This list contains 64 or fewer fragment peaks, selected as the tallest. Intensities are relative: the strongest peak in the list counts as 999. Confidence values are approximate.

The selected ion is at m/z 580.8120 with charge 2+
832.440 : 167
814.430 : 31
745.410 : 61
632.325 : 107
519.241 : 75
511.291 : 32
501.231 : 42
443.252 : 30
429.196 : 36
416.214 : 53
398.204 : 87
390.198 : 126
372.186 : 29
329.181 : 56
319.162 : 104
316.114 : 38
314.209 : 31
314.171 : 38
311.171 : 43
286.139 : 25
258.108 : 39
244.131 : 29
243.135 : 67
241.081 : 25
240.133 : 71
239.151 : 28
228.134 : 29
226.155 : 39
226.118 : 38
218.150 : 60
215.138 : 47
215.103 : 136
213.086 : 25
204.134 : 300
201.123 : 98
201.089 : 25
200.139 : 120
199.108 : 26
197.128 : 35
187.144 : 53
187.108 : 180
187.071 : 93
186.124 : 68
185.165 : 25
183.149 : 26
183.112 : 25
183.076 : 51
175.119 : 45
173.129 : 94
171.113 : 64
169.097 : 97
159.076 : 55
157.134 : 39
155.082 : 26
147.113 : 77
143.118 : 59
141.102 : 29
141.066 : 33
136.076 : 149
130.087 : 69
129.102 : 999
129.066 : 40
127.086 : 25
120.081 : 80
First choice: (+42.01)-SAKSILEADGK (99%)
Mods: acetylation on the N-terminus
Theoretical neutral mass: 1159.6085 Da
Matched intensity: 60%
Backbone bonds with an ion: 9 of 10
Observed mass: 1159.609 Da
Fragment annotation: 129.102 = y1-H2O, 204.134 = y2, 187.108 = y2-NH3, 832.440 = y8, 390.198 = y4, 632.325 = y6, 319.162 = y3, 398.204 = b4-H2O, 147.113 = y1, 519.241 = y5, 130.087 = y1-NH3, 186.124 = y2-H2O, 745.410 = y7, 329.181 = b3, 416.214 = b4, 183.076 = b2-H2O, 311.171 = b3-H2O, 501.231 = y5-H2O, 314.171 = int LEA, 316.114 = int EAD, 429.196 = int LEAD, 511.291 = b5-H2O, 314.209 = int SIL, 814.430 = y8-H2O, 443.252 = int SILE, 372.186 = y4-H2O, 201.089 = b2

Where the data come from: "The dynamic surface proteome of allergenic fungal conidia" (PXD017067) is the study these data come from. Sample details: organism: Alternaria alternata; material: resting conidia. For digestion, trypsin was used. Source instrument: Q Exactive.